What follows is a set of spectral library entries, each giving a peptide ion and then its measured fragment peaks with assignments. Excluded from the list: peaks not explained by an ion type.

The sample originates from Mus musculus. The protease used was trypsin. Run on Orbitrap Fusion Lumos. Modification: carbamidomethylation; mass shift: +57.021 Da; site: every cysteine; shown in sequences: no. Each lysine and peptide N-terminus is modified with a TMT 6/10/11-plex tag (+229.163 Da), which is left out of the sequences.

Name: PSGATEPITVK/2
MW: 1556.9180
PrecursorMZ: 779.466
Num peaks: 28
230.170 100 cleaved tag
376.275 59 y1
386.260 9 a2
414.255 11 b2
471.274 7 b3
475.344 21 y2
514.318 11 a4
542.313 15 b4
576.392 30 y3
615.365 10 a5
643.360 24 b5
744.408 17 a6
754.392 9 b6-H2O
770.460 13 precursor-H2O 2+
772.403 61 b6
786.527 55 y5
869.455 12 b7
897.561 6 y6-H2O
915.571 8 y6
954.544 5 a8
982.539 17 b8
1016.617 10 y7
1065.576 12 b9-H2O
1083.585 10 b9
1144.672 6 y9
1154.660 5 a10
1164.643 6 b10-H2O
1182.652 6 b10
Chance of being right: 99%

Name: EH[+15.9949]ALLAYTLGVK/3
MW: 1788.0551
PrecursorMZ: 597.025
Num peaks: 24
110.071 6 H immonium
136.075 25 Y immonium
230.170 44 cleaved tag
247.632 7 b2-H2O 2+
292.155 14 b3 2+
339.691 7 b4-H2O 2+
348.697 35 b4 2+
359.212 10 b1
376.275 64 y1
405.239 30 b5 2+
440.758 18 b6 2+
475.344 26 y2
494.255 11 b2-H2O
512.267 10 b2
532.365 100 y3
563.806 7 b8-H2O 2+
565.291 9 b3-H2O
583.303 46 b3
645.449 31 y4
678.376 12 b4-H2O
696.387 71 b4
746.498 14 y5
809.472 31 b5
880.507 30 b6
Chance of being right: 90%